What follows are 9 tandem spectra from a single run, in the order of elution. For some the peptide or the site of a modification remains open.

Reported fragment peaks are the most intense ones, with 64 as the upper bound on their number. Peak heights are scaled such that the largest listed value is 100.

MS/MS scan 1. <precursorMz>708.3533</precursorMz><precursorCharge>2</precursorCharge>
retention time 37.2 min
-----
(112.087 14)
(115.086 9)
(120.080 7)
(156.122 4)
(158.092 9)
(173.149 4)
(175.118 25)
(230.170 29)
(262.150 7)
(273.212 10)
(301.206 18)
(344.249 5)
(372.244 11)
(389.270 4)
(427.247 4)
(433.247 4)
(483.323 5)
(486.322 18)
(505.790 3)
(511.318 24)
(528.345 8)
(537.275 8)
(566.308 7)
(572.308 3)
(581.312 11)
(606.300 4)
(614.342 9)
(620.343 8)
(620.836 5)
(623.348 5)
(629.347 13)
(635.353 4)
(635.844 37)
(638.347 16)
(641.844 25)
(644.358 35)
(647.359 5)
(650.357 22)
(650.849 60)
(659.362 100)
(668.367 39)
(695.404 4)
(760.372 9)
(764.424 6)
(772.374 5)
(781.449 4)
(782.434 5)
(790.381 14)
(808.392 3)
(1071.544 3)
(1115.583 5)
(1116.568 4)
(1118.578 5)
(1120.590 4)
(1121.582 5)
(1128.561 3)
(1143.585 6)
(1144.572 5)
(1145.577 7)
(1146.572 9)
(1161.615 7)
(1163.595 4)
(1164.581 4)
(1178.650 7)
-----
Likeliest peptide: (+229.16)-AARPSS(+79.97)FQSR
How sure: fairly high
Competing matches: (+229.16)-AARPS(+79.97)SFQSR (very low)
The fragments leave the site open.
Elemental formula: C54[13C]4H96N18[15N]O20P | Precursor error: -0.0 ppm | Intensity explained: 40%
Assignments, assuming the first:
-----
(112.087 14) "Imm-R-NH3"
(115.086 9) "?"
(120.080 7) "Imm-F"
(156.122 4) "?"
(158.092 9) "y1-NH3"
(173.149 4) "?"
(175.118 25) "y1"
(230.170 29) "tag ion"
(262.150 7) "y2"
(273.212 10) "a1"
(301.206 18) "b1"
(344.249 5) "a2"
(372.244 11) "b2"
(389.270 4) "?"
(427.247 4) "?"
(433.247 4) "?"
(483.323 5) "?"
(486.322 18) "?"
(505.790 3) "?"
(511.318 24) "b3-NH3"
(528.345 8) "b3"
(537.275 8) "y4"
(566.308 7) "?"
(572.308 3) "b9-H3PO4^2"
(581.312 11) "?"
(606.300 4) "y5-H3PO4"
(614.342 9) "?"
(620.343 8) "?"
(620.836 5) "?"
(623.348 5) "?"
(629.347 13) "?"
(635.353 4) "?"
(635.844 37) "?"
(638.347 16) "?"
(641.844 25) "?"
(644.358 35) "?"
(647.359 5) "?"
(650.357 22) "?"
(650.849 60) "?"
(659.362 100) "prec-H3PO4^2"
(668.367 39) "?"
(695.404 4) "b5-NH3"
(760.372 9) "?"
(764.424 6) "?"
(772.374 5) "?"
(781.449 4) "b6-H3PO4"
(782.434 5) "?"
(790.381 14) "y7-H3PO4"
(808.392 3) "?"
(1071.544 3) "?"
(1115.583 5) "?"
(1116.568 4) "?"
(1118.578 5) "?"
(1120.590 4) "?"
(1121.582 5) "?"
(1128.561 3) "?"
(1143.585 6) "?"
(1144.572 5) "?"
(1145.577 7) "?"
(1146.572 9) "?"
(1161.615 7) "?"
(1163.595 4) "?"
(1164.581 4) "?"
(1178.650 7) "?"
-----

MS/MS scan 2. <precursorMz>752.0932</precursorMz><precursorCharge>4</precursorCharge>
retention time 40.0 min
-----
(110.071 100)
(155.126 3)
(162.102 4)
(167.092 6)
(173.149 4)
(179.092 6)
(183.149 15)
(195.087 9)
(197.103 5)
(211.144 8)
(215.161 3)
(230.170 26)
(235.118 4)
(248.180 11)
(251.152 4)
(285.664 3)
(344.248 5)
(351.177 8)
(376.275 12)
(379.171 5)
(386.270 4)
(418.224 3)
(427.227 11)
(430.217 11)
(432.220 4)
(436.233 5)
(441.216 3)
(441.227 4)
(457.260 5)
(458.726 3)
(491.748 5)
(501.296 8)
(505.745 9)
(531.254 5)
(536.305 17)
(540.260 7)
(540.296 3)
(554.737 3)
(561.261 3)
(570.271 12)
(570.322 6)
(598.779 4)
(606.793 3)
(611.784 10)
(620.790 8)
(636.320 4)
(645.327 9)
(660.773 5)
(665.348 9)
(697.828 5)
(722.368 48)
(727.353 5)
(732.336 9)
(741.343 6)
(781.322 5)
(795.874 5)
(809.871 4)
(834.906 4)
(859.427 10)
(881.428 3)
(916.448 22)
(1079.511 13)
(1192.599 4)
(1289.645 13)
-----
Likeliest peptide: (+229.16)-RDS(+79.97)SSHEETPGSHPLYGHGEC(+57.02)K(+229.16)
How sure: medium
Competing matches: (+229.16)-RDSSS(+79.97)HEETPGSHPLYGHGEC(+57.02)K(+229.16) (very low); (+229.16)-RDSS(+79.97)SHEETPGSHPLYGHGEC(+57.02)K(+229.16) (very low)
The fragments leave the site open.
Assignments, assuming the first:
-----
(110.071 100) "Imm-H"
(155.126 3) "?"
(162.102 4) "?"
(167.092 6) "int GH-CO"
(173.149 4) "?"
(179.092 6) "?"
(183.149 15) "int PL-CO"
(195.087 9) "int GH"
(197.103 5) "?"
(211.144 8) "int PL"
(215.161 3) "?"
(230.170 26) "tag ion"
(235.118 4) "int HP"
(248.180 11) "?"
(251.152 4) "b2^2"
(285.664 3) "b3-H3PO4^2"
(344.248 5) "?"
(351.177 8) "?"
(376.275 12) "y1"
(379.171 5) "int PGSH"
(386.270 4) "b1"
(418.224 3) "?"
(427.227 11) "?"
(430.217 11) "y5^2"
(432.220 4) "?"
(436.233 5) "?"
(441.216 3) "?"
(441.227 4) "b6-H3PO4^2"
(457.260 5) "?"
(458.726 3) "y6^2"
(491.748 5) "?"
(501.296 8) "b2"
(505.745 9) "b7-H3PO4^2"
(531.254 5) "y7-H2O^2"
(536.305 17) "y2"
(540.260 7) "y7^2"
(540.296 3) "?"
(554.737 3) "b7^2"
(561.261 3) "?"
(570.271 12) "b8-H3PO4^2"
(570.322 6) "b3-H3PO4"
(598.779 4) "?"
(606.793 3) "?"
(611.784 10) "?"
(620.790 8) "b9-H3PO4^2"
(636.320 4) "y9-H2O^2"
(645.327 9) "y9^2"
(660.773 5) "b9-H2O^2"
(665.348 9) "y3"
(697.828 5) "b11-H3PO4^2"
(722.368 48) "y4"
(727.353 5) "?"
(732.336 9) "?"
(741.343 6) "b12-H3PO4^2"
(781.322 5) "b12-H2O^2"
(795.874 5) "?"
(809.871 4) "b13-H3PO4^2"
(834.906 4) "?"
(859.427 10) "y5"
(881.428 3) "?"
(916.448 22) "y6"
(1079.511 13) "y7"
(1192.599 4) "y8"
(1289.645 13) "y9"
-----

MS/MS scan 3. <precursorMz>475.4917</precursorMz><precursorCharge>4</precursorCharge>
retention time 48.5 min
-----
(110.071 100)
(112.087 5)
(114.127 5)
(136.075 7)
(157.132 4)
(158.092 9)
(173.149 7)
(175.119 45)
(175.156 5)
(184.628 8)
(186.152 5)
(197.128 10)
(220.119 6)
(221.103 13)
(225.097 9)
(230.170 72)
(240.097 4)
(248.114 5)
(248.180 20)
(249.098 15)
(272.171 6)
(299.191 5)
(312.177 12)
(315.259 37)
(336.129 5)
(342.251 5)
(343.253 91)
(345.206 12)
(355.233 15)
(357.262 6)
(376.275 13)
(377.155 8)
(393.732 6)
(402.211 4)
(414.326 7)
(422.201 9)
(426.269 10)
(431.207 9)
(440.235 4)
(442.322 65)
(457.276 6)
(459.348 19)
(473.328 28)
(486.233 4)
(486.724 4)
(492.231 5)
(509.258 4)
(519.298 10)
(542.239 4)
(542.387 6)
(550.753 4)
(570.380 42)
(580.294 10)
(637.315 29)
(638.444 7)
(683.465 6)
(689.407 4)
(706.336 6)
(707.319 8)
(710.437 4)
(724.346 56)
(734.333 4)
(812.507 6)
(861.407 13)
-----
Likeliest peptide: (+229.16)-IVQIEQHSGAS(+79.97)QHR
How sure: high
Competing matches: n/a
Elemental formula: C74[13C]4H129N25[15N]O27P | Precursor error: +0.8 ppm | Intensity explained: 65%
Assignments:
-----
(110.071 100) "Imm-H"
(112.087 5) "Imm-R-NH3"
(114.127 5) "?"
(136.075 7) "?"
(157.132 4) "?"
(158.092 9) "y1-NH3"
(173.149 7) "?"
(175.119 45) "y1"
(175.156 5) "?"
(184.628 8) "?"
(186.152 5) "?"
(197.128 10) "?"
(220.119 6) "?"
(221.103 13) "?"
(225.097 9) "int HS"
(230.170 72) "tag ion"
(240.097 4) "?"
(248.114 5) "?"
(248.180 20) "?"
(249.098 15) "?"
(272.171 6) "?"
(299.191 5) "?"
(312.177 12) "y2"
(315.259 37) "a1"
(336.129 5) "?"
(342.251 5) "?"
(343.253 91) "b1"
(345.206 12) "?"
(355.233 15) "?"
(357.262 6) "?"
(376.275 13) "?"
(377.155 8) "?"
(393.732 6) "?"
(402.211 4) "?"
(414.326 7) "a2"
(422.201 9) "?"
(426.269 10) "?"
(431.207 9) "y8-H3PO4^2"
(440.235 4) "y3"
(442.322 65) "b2"
(457.276 6) "?"
(459.348 19) "?"
(473.328 28) "?"
(486.233 4) "?"
(486.724 4) "?"
(492.231 5) "?"
(509.258 4) "y4-H3PO4"
(519.298 10) "?"
(542.239 4) "?"
(542.387 6) "a3"
(550.753 4) "?"
(570.380 42) "b3"
(580.294 10) "y5-H3PO4"
(637.315 29) "y6-H3PO4"
(638.444 7) "?"
(683.465 6) "b4"
(689.407 4) "?"
(706.336 6) "?"
(707.319 8) "?"
(710.437 4) "?"
(724.346 56) "y7-H3PO4"
(734.333 4) "?"
(812.507 6) "b5"
(861.407 13) "y8-H3PO4"
-----

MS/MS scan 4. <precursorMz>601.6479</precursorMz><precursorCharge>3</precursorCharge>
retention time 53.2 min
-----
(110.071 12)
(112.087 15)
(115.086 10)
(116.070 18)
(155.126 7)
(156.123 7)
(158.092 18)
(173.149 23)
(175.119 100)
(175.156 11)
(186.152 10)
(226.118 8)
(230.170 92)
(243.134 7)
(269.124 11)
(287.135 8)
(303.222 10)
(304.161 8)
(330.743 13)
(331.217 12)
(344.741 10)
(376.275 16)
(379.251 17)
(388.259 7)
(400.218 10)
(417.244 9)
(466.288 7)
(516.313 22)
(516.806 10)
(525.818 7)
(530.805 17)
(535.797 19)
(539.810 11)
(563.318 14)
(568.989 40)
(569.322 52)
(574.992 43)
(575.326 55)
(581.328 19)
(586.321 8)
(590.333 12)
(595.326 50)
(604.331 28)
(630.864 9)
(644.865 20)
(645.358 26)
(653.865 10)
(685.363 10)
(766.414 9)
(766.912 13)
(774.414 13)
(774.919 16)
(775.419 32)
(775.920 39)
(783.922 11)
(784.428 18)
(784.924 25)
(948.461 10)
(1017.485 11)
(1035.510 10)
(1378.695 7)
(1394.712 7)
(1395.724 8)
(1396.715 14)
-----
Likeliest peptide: (+229.16)-TK(+229.16)S(+79.97)SSEEVLER
How sure: fairly high
Competing matches: (+229.16)-TK(+229.16)SSS(+79.97)EEVLER (very low)
The fragments leave the site open.
Elemental formula: C67[13C]8H130N17[15N]2O29P | Precursor error: -0.5 ppm | Intensity explained: 47% | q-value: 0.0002
Assignments, assuming the first:
-----
(110.071 12) "?"
(112.087 15) "Imm-R-NH3"
(115.086 10) "?"
(116.070 18) "?"
(155.126 7) "?"
(156.123 7) "?"
(158.092 18) "y1-NH3"
(173.149 23) "?"
(175.119 100) "y1"
(175.156 11) "?"
(186.152 10) "?"
(226.118 8) "?"
(230.170 92) "tag ion"
(243.134 7) "?"
(269.124 11) "?"
(287.135 8) "y2-NH3"
(303.222 10) "a1"
(304.161 8) "y2"
(330.743 13) "?"
(331.217 12) "b1"
(344.741 10) "b2^2"
(376.275 16) "?"
(379.251 17) "b3-H3PO4^2"
(388.259 7) "?"
(400.218 10) "y3-NH3"
(417.244 9) "y3"
(466.288 7) "b5-H3PO4^2"
(516.313 22) "y4"
(516.806 10) "?"
(525.818 7) "?"
(530.805 17) "b6-H3PO4^2"
(535.797 19) "?"
(539.810 11) "?"
(563.318 14) "?"
(568.989 40) "prec-H3PO4^3"
(569.322 52) "prec-H3PO4^3 isotope"
(574.992 43) "?"
(575.326 55) "?"
(581.328 19) "?"
(586.321 8) "?"
(590.333 12) "?"
(595.326 50) "b7-H3PO4^2"
(604.331 28) "?"
(630.864 9) "?"
(644.865 20) "b8-H3PO4^2"
(645.358 26) "y5"
(653.865 10) "?"
(685.363 10) "?"
(766.414 9) "?"
(766.912 13) "?"
(774.414 13) "?"
(774.919 16) "?"
(775.419 32) "?"
(775.920 39) "?"
(783.922 11) "?"
(784.428 18) "?"
(784.924 25) "?"
(948.461 10) "y8"
(1017.485 11) "y9-H3PO4"
(1035.510 10) "?"
(1378.695 7) "?"
(1394.712 7) "?"
(1395.724 8) "?"
(1396.715 14) "?"
-----

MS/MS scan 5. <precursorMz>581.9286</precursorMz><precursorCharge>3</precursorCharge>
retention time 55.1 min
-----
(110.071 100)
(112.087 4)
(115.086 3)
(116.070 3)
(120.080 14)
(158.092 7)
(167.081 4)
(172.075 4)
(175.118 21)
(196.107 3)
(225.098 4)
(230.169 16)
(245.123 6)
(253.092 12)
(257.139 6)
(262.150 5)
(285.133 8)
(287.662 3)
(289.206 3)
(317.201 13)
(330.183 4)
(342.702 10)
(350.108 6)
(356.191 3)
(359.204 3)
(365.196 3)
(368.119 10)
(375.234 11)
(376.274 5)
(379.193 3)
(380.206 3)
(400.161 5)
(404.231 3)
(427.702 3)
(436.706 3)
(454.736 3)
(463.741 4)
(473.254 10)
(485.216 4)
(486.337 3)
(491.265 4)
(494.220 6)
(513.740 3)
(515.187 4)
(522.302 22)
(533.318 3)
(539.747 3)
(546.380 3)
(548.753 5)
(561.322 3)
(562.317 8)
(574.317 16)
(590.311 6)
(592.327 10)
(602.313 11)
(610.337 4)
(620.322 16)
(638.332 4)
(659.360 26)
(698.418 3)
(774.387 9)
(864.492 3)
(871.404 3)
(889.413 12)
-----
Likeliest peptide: (+229.16)-SSS(+79.97)FHDDHFLSR
How sure: fairly high
Competing matches: n/a
Elemental formula: C70[13C]4H108N20[15N]O26P | Precursor error: +1.3 ppm | Intensity explained: 70% | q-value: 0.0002
Assignments:
-----
(110.071 100) "Imm-H"
(112.087 4) "Imm-R-NH3"
(115.086 3) "?"
(116.070 3) "?"
(120.080 14) "Imm-F"
(158.092 7) "y1-NH3"
(167.081 4) "?"
(172.075 4) "?"
(175.118 21) "y1"
(196.107 3) "?"
(225.098 4) "int HD-CO"
(230.169 16) "tag ion"
(245.123 6) "y2-NH3"
(253.092 12) "int HD"
(257.139 6) "int FH-CO"
(262.150 5) "y2"
(285.133 8) "int FH"
(287.662 3) "?"
(289.206 3) "a1"
(317.201 13) "b1"
(330.183 4) "y5^2"
(342.702 10) "?"
(350.108 6) "?"
(356.191 3) "?"
(359.204 3) "?"
(365.196 3) "?"
(368.119 10) "int HDD"
(375.234 11) "y3"
(376.274 5) "?"
(379.193 3) "b5-H3PO4^2"
(380.206 3) "?"
(400.161 5) "int FHD"
(404.231 3) "b2"
(427.702 3) "?"
(436.706 3) "b6-H3PO4^2"
(454.736 3) "?"
(463.741 4) "?"
(473.254 10) "b3-H3PO4"
(485.216 4) "?"
(486.337 3) "?"
(491.265 4) "?"
(494.220 6) "b7-H3PO4^2"
(513.740 3) "y8^2"
(515.187 4) "int FHDD"
(522.302 22) "y4"
(533.318 3) "?"
(539.747 3) "?"
(546.380 3) "?"
(548.753 5) "?"
(561.322 3) "?"
(562.317 8) "?"
(574.317 16) "?"
(590.311 6) "?"
(592.327 10) "?"
(602.313 11) "?"
(610.337 4) "?"
(620.322 16) "b4-H3PO4"
(638.332 4) "?"
(659.360 26) "y5"
(698.418 3) "?"
(774.387 9) "y6"
(864.492 3) "?"
(871.404 3) "y7-H2O"
(889.413 12) "y7"
-----

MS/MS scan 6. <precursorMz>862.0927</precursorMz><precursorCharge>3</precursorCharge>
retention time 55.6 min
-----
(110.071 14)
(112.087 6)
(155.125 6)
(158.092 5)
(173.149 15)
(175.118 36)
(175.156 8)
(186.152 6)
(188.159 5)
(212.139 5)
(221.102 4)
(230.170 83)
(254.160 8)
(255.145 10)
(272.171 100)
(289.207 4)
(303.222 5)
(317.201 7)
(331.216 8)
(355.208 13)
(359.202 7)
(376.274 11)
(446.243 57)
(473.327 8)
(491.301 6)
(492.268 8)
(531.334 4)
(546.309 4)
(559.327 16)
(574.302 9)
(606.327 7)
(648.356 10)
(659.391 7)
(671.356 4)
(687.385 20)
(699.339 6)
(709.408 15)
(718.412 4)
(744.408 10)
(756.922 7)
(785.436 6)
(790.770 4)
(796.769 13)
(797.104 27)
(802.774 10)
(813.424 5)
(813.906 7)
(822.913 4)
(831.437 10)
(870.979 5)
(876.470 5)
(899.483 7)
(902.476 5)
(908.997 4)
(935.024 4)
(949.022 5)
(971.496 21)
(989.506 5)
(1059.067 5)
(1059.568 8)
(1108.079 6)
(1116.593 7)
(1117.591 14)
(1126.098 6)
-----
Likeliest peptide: (+229.16)-TDLQGSAS(+79.97)PSK(+229.16)VEGVHT(+79.97)PR
How sure: fairly high
Competing matches: (+229.16)-TDLQGSASPS(+79.97)K(+229.16)VEGVHT(+79.97)PR (very low)
The fragments leave the site open.
Elemental formula: C98[13C]8H178N28[15N]2O40P2 | Precursor error: +2.4 ppm | Intensity explained: 67%
Assignments, assuming the first:
-----
(110.071 14) "Imm-H"
(112.087 6) "Imm-R-NH3"
(155.125 6) "?"
(158.092 5) "y1-NH3"
(173.149 15) "?"
(175.118 36) "y1"
(175.156 8) "?"
(186.152 6) "?"
(188.159 5) "?"
(212.139 5) "?"
(221.102 4) "?"
(230.170 83) "tag ion"
(254.160 8) "y2-H2O"
(255.145 10) "y2-NH3"
(272.171 100) "y2"
(289.207 4) "?"
(303.222 5) "a1"
(317.201 7) "?"
(331.216 8) "b1"
(355.208 13) "y3-H3PO4"
(359.202 7) "?"
(376.274 11) "?"
(446.243 57) "b2"
(473.327 8) "?"
(491.301 6) "?"
(492.268 8) "y4-H3PO4"
(531.334 4) "a3"
(546.309 4) "?"
(559.327 16) "b3"
(574.302 9) "?"
(606.327 7) "?"
(648.356 10) "y6-H3PO4"
(659.391 7) "a4"
(671.356 4) "?"
(687.385 20) "b4"
(699.339 6) "?"
(709.408 15) "y11-H3PO4^2"
(718.412 4) "?"
(744.408 10) "b5"
(756.922 7) "b11-H3PO4^2"
(785.436 6) "?"
(790.770 4) "?"
(796.769 13) "?"
(797.104 27) "?"
(802.774 10) "?"
(813.424 5) "b6-H2O"
(813.906 7) "?"
(822.913 4) "?"
(831.437 10) "b6"
(870.979 5) "b13-H3PO4^2"
(876.470 5) "y8-H3PO4"
(899.483 7) "b14-H3PO4^2"
(902.476 5) "b7"
(908.997 4) "?"
(935.024 4) "?"
(949.022 5) "b15-H3PO4^2"
(971.496 21) "b8-H3PO4"
(989.506 5) "b15-NH3^2"
(1059.067 5) "?"
(1059.568 8) "?"
(1108.079 6) "?"
(1116.593 7) "?"
(1117.591 14) "?"
(1126.098 6) "?"
-----

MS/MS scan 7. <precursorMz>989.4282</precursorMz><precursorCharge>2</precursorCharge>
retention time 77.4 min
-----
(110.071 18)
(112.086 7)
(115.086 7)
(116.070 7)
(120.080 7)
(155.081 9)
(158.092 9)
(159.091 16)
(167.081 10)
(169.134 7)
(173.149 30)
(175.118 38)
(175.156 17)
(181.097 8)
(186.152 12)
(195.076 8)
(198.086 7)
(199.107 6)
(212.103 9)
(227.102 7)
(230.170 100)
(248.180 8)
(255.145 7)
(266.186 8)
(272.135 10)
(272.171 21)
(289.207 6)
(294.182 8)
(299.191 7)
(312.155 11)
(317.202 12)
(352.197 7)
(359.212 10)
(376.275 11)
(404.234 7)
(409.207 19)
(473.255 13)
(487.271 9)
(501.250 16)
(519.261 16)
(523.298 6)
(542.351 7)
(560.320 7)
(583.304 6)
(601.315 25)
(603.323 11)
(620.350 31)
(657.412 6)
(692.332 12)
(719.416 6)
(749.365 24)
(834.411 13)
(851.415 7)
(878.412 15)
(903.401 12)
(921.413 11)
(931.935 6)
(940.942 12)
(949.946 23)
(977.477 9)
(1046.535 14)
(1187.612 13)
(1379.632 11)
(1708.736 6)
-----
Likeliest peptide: (+229.16)-SSDS(+79.97)WEVWGSASTNR
How sure: fairly high
Competing matches: n/a
Elemental formula: C78[13C]4H122N22[15N]O32P | Precursor error: -2.5 ppm | Intensity explained: 34% | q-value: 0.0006
Assignments:
-----
(110.071 18) "?"
(112.086 7) "Imm-R-NH3"
(115.086 7) "?"
(116.070 7) "?"
(120.080 7) "?"
(155.081 9) "?"
(158.092 9) "y1-NH3"
(159.091 16) "Imm-W"
(167.081 10) "?"
(169.134 7) "?"
(173.149 30) "?"
(175.118 38) "y1"
(175.156 17) "?"
(181.097 8) "?"
(186.152 12) "?"
(195.076 8) "?"
(198.086 7) "?"
(199.107 6) "?"
(212.103 9) "?"
(227.102 7) "?"
(230.170 100) "tag ion"
(248.180 8) "?"
(255.145 7) "?"
(266.186 8) "?"
(272.135 10) "y2-NH3"
(272.171 21) "?"
(289.207 6) "a1"
(294.182 8) "?"
(299.191 7) "?"
(312.155 11) "?"
(317.202 12) "b1"
(352.197 7) "?"
(359.212 10) "?"
(376.275 11) "?"
(404.234 7) "b2"
(409.207 19) "?"
(473.255 13) "?"
(487.271 9) "?"
(501.250 16) "b3-H2O"
(519.261 16) "b3"
(523.298 6) "?"
(542.351 7) "?"
(560.320 7) "?"
(583.304 6) "?"
(601.315 25) "?"
(603.323 11) "?"
(620.350 31) "?"
(657.412 6) "?"
(692.332 12) "y7"
(719.416 6) "?"
(749.365 24) "?"
(834.411 13) "?"
(851.415 7) "?"
(878.412 15) "y8"
(903.401 12) "b6-H3PO4"
(921.413 11) "?"
(931.935 6) "?"
(940.942 12) "?"
(949.946 23) "?"
(977.477 9) "y9"
(1046.535 14) "?"
(1187.612 13) "?"
(1379.632 11) "?"
(1708.736 6) "?"
-----

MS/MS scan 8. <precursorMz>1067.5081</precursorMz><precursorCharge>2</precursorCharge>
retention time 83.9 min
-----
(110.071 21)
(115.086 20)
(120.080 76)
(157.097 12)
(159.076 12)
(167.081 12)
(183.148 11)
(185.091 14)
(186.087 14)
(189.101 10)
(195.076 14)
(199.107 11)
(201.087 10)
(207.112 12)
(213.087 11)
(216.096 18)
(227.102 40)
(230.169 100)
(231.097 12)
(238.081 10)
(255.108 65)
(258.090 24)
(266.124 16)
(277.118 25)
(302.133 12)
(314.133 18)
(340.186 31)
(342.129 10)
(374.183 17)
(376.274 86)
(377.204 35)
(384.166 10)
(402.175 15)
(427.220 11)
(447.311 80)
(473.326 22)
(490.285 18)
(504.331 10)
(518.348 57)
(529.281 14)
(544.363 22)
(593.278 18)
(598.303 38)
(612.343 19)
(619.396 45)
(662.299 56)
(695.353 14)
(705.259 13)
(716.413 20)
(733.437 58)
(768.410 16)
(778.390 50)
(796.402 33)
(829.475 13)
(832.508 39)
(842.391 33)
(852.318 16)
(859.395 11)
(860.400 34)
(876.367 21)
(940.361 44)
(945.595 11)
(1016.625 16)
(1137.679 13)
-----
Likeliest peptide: none found

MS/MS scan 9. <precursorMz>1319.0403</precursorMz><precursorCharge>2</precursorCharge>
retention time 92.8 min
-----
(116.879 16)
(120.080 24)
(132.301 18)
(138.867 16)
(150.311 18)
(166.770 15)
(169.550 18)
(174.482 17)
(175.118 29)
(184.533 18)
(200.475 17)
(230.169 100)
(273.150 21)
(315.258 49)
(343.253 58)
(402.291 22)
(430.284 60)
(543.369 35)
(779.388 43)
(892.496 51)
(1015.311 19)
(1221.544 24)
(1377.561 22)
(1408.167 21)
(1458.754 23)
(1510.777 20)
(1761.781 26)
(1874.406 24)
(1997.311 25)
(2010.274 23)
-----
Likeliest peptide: (+229.16)-LSLFSDGDS(+79.97)S(+79.97)ESEDTLSSSER
How sure: very low
Competing matches: (+229.16)-LSLFSDGDS(+79.97)SES(+79.97)EDTLSSSER (very low); (+229.16)-LSLFSDGDSS(+79.97)ES(+79.97)EDTLSSSER (very low)
The fragments leave the site open.
Assignments, assuming the first:
-----
(116.879 16) "?"
(120.080 24) "Imm-F"
(132.301 18) "?"
(138.867 16) "?"
(150.311 18) "?"
(166.770 15) "?"
(169.550 18) "?"
(174.482 17) "?"
(175.118 29) "y1"
(184.533 18) "?"
(200.475 17) "?"
(230.169 100) "tag ion"
(273.150 21) "?"
(315.258 49) "a1"
(343.253 58) "b1"
(402.291 22) "a2"
(430.284 60) "b2"
(543.369 35) "b3"
(779.388 43) "y7"
(892.496 51) "b6"
(1015.311 19) "?"
(1221.544 24) "?"
(1377.561 22) "?"
(1408.167 21) "?"
(1458.754 23) "?"
(1510.777 20) "?"
(1761.781 26) "?"
(1874.406 24) "?"
(1997.311 25) "?"
(2010.274 23) "?"
-----

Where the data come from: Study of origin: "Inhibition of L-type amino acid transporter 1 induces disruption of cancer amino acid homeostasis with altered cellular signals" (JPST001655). Sample from Homo sapiens. Sample conditions: material: biliary tract cancer cells; strain: KKU-100; time: 15 min; extract: Fe(III)-IMAC phosphopeptide enrichment. The protease used was trypsin. What were the spectra measured on? Q Exactive.